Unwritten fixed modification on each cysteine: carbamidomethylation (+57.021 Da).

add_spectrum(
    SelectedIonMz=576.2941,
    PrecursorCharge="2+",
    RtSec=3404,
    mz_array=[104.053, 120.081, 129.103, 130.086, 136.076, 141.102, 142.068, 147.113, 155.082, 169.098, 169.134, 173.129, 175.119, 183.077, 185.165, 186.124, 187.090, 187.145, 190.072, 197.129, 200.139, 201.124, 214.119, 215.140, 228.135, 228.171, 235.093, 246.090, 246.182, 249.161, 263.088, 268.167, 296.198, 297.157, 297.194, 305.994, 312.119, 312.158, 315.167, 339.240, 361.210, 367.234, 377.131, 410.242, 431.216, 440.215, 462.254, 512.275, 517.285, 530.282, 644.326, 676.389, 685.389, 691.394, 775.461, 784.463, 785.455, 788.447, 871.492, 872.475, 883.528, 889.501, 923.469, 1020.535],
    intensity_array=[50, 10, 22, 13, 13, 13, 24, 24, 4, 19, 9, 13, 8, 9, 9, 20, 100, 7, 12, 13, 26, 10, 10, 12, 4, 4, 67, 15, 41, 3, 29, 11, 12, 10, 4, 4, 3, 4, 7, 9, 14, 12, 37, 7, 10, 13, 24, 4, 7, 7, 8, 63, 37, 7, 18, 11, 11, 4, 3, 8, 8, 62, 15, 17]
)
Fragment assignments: y(1) at 147.113 | y(2) at 246.182 | y(3) at 361.210 | y(4) at 462.254 | y(6) at 676.389 | y(7) at 775.461 | y(8) at 889.501 | y(9) at 1020.535 | b(2) at 263.088 | b(3) at 377.131 | y(1)-H2O at 129.103 | y(1)-NH3 at 130.086 | y(2)-H2O at 228.171 | y(8)-H2O at 871.492 | y(8)-NH3 at 872.475 | a(2) at 235.093 | internal-VT-CO at 173.129 | internal-NV-CO at 186.124 | internal-TL-CO at 187.145 | internal-TL-H2O at 197.129 | internal-VT at 201.124 | internal-NV at 214.119 | internal-TL at 215.140 | internal-MN at 246.090 | internal-NVT-H2O at 297.157 | internal-NVT at 315.167 | internal-TLTD at 431.216 | immonium M at 104.053
Peptide matches: {"MMNVTLTDVK": "almost certain, 99%"}
Monoisotopic mass: 1150.5726 Da; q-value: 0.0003; Source protein: L-threonine dehydratase catabolic TdcB (tdcB, Q182J9); Observed mass: 1150.574 Da; Residues whose order the peaks leave open: T5-L6

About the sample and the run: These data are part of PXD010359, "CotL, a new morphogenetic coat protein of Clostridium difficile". The sample analysed here came from Clostridioides difficile 630. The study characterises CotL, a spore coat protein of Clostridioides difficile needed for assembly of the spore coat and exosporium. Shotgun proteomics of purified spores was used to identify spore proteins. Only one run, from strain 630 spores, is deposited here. Sample conditions: strain: 630; material: spores; extract: total spore proteins, urea 8 M. The proteins underwent trypsin digestion. Data were collected with HCD fragmentation on Q Exactive HF.